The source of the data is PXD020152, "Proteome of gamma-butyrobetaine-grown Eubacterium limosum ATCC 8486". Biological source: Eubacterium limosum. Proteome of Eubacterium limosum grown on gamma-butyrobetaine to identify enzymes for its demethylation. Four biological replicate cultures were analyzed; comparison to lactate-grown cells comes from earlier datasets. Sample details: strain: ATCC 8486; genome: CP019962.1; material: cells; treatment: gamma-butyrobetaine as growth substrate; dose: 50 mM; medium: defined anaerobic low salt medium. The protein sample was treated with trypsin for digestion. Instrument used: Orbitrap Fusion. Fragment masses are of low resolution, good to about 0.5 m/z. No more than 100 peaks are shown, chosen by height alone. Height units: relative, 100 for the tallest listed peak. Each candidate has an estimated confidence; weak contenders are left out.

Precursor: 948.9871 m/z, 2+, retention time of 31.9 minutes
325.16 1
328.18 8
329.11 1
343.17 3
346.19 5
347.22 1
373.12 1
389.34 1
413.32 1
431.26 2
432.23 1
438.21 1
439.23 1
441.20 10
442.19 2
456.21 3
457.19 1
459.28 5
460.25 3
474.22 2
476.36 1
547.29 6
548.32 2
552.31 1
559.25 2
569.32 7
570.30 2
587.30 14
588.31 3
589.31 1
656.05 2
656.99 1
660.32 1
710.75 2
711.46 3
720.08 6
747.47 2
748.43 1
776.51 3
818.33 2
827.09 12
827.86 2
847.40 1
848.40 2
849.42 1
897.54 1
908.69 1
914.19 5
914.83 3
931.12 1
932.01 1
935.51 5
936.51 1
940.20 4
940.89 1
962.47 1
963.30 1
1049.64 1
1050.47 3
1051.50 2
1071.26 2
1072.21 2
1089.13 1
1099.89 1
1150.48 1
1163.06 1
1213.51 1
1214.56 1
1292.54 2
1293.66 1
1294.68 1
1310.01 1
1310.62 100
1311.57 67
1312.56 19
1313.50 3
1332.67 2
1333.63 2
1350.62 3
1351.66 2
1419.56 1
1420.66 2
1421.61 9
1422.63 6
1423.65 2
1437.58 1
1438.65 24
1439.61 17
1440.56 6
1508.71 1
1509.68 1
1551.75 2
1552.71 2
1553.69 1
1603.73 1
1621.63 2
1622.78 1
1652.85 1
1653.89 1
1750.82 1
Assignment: MITIQPYDSTSISAIEK (0.99)
Modified residues: none; Calculated mass: 1895.9550 Da; Precursor error: +2.4 ppm; Protein's organism: Eubacterium limosum; Precursor neutral mass: 1895.960 Da
Ion assignments: 1310.62 y12, 1311.57 y12 M+1, 1438.65 y13, 1439.61 y13 M+1, 587.30 b5, 827.09 y15^2+, 441.20 b4-H2O, 1421.61 y13-NH3, 328.18 b3-H2O, 569.32 b5-H2O, 547.29 y5, 720.08 y13^2+, 1422.63 y13-NH3 M+1, 346.19 b3, 935.51 y9, 459.28 b4, 1050.47 y10, 588.31 b5 M+1, 1350.62 b12, 776.51 y14^2+, 460.25 y4, 431.26 a4, 1551.75 y14, 1332.67 b12-H2O, 1051.50 y10 M+1, 1351.66 b12 M+1, 1552.71 y14 M+1, 548.32 y5 M+1, 936.51 y9 M+1